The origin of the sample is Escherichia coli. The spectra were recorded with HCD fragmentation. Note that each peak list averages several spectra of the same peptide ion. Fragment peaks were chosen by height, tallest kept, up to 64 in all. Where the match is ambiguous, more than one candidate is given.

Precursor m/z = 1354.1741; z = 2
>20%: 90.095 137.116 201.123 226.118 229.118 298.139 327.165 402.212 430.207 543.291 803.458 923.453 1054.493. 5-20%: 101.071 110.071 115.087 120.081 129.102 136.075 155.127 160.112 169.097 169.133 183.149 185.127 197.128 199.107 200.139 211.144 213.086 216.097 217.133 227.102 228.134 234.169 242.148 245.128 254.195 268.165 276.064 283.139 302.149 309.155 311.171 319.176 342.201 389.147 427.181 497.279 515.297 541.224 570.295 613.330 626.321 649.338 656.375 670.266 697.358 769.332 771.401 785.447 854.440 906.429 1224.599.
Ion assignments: 155.127 y1, 254.195 y2, 497.279 y4, 626.321 y5, 697.358 y6, 923.453 y8, 1054.493 y9, 1224.599 y11, 229.118 b2, 342.201 b3, 137.116 y1-H2O, 906.429 y8-NH3, 201.123 a2, 228.134 internal GGL, 298.139 internal PEA, 302.149 internal AVM, 309.155 internal PQT-H2O, 327.165 internal PQT, 389.147 internal LC[+57.0215]D, 427.181 internal PEAE, 541.224 internal PEAEN, 670.266 internal PEAENE, 101.071 Q immonium
Putative IDs:
1. DLLC[+57.0215]DPQTSGGLLLAVMPEAENEVK[+8.0142], probability 90%
Modifications: carbamidomethylation on C4 and a heavy SILAC label on K25
Molecular formula: C109[13C]6H191N27[15N]2O41S2
Bond coverage: 10 of 24
Source protein: Selenide, water dikinase (selD, P16456)
Protein's organism: Escherichia coli
Order taken from the database: D1-L2, C4-L14, A15-V16, P18-E19, N22-E23